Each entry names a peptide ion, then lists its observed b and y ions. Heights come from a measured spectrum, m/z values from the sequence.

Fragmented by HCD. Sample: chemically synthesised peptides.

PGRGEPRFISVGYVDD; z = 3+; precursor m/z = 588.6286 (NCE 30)
134.045, 19 <y1>
249.072, 41 <y2>
348.140, 4 <y3>
497.247, 6 <b5>
505.780, 2 <b9++>
549.296, 4 <b10++>
598.830, 6 <b11++>
627.341, 47 <b12++>
708.873, 100 <b13++>
758.407, 43 <b14++>
815.920, 19 <b15++>

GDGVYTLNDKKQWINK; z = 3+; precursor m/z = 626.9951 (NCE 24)
147.113, 4 <y1>
173.056, 6 <b2>
230.077, 8 <b3>
261.156, 2 <y2>
329.146, 10 <b4>
472.787, 4 <y7++>
587.322, 4 <y9++>
643.864, 8 <y10++>
694.388, 29 <y11++>
775.920, 100 <y12++>
825.454, 15 <y13++>
853.965, 15 <y14++>

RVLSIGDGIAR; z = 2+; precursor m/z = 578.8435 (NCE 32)
175.119, 32 <y1>
246.156, 3 <y2>
256.177, 3 <b2>
369.261, 3 <b3>
399.727, 3 <b8++>
416.262, 100 <y4>
456.293, 4 <b4>
531.289, 3 <y5>
569.377, 4 <b5>
588.310, 8 <y6>
626.398, 4 <b6>
701.394, 4 <y7>
741.425, 82 <b7>
788.426, 12 <y8>
798.447, 26 <b8>
901.510, 22 <y9>
911.531, 13 <b9>
982.568, 18 <b10>
1000.579, 26 <y10>

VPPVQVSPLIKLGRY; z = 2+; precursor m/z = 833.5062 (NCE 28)
197.128, 11 <b2>
294.181, 4 <b3>
393.250, 3 <b4>
395.204, 2 <y3>
508.288, 2 <y4>
521.308, 5 <b5>
620.377, 5 <b6>
636.383, 2 <y5>
637.385, 2 <y11++>
707.409, 2 <b7>
735.446, 13 <y13++>
783.972, 100 <y14++>
959.604, 6 <y8>
1046.636, 9 <y9>
1145.704, 5 <y10>
1273.763, 5 <y11>
1372.831, 2 <y12>
1469.884, 17 <y13>

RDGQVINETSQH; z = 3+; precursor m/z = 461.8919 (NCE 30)
156.077, 21 <y1>
229.111, 4 <b4++>
272.135, 2 <b2>
284.135, 3 <y2>
329.157, 2 <b3>
371.167, 13 <y3>
456.730, 3 <b8++>
457.215, 67 <b4>
472.215, 20 <y4>
507.254, 12 <b9++>
556.284, 100 <b5>
601.258, 9 <y5>
669.368, 13 <b6>
715.301, 37 <y6>
783.411, 4 <b7>
828.385, 5 <y7>

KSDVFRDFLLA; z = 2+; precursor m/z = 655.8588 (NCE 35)
203.139, 63 <y2>
216.134, 14 <b2>
316.223, 1 <y3>
331.161, 21 <b3>
367.203, 1 <b6++>
424.717, 31 <b7++>
430.230, 6 <b4>
498.251, 43 <b8++>
554.793, 100 <b9++>
577.298, 3 <b5>
611.335, 39 <b10++>
733.399, 6 <b6>
734.420, 10 <y6>
848.426, 16 <b7>
881.488, 31 <y7>
980.556, 40 <y8>
995.495, 27 <b8>
1095.583, 44 <y9>
1108.579, 61 <b9>
1182.615, 90 <y10>
1221.663, 1 <b10>

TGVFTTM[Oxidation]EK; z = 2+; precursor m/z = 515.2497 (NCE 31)
147.113, 1 <y1>
159.076, 35 <b2>
258.145, 34 <b3>
276.155, 3 <y2>
386.681, 5 <y6++>
423.191, 5 <y3>
436.215, 4 <y7++>
524.238, 16 <y4>
625.286, 51 <y5>
754.344, 9 <b7>
772.355, 100 <y6>
871.423, 14 <y7>
928.444, 9 <y8>

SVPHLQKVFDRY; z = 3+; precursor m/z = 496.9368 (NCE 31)
182.081, 1 <y1>
187.108, 17 <b2>
338.182, 9 <y2>
350.177, 3 <y5++>
414.224, 2 <y6++>
453.209, 6 <y3>
478.253, 1 <y7++>
534.795, 11 <y8++>
600.278, 32 <y4>
603.325, 38 <y9++>
651.851, 100 <y10++>
699.346, 14 <y5>
827.441, 7 <y6>
955.500, 10 <y7>
1068.584, 14 <y8>

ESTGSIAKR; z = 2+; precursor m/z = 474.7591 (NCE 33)
175.119, 57 <y1>
217.082, 13 <b2>
303.214, 15 <y2>
316.198, 23 <y6++>
366.722, 40 <y7++>
374.251, 66 <y3>
410.238, 35 <y8++>
487.335, 34 <y4>
574.367, 49 <y5>
631.389, 100 <y6>
732.436, 72 <y7>

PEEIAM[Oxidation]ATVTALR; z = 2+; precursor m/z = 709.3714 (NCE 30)
175.119, 12 <y1>
227.103, 56 <b2>
288.203, 4 <y2>
356.145, 100 <b3>
359.240, 7 <y3>
439.742, 2 <y8++>
460.288, 14 <y4>
469.229, 30 <b4>
475.260, 4 <y9++>
531.802, 2 <y10++>
540.266, 14 <b5>
559.356, 12 <y5>
596.324, 2 <y11++>
660.404, 28 <y6>
687.302, 5 <b6>
731.441, 41 <y7>
758.339, 4 <b7>
878.476, 32 <y8>
949.514, 66 <y9>
958.455, 1 <b9>
1062.598, 23 <y10>
1191.640, 24 <y11>
1320.683, 9 <y12>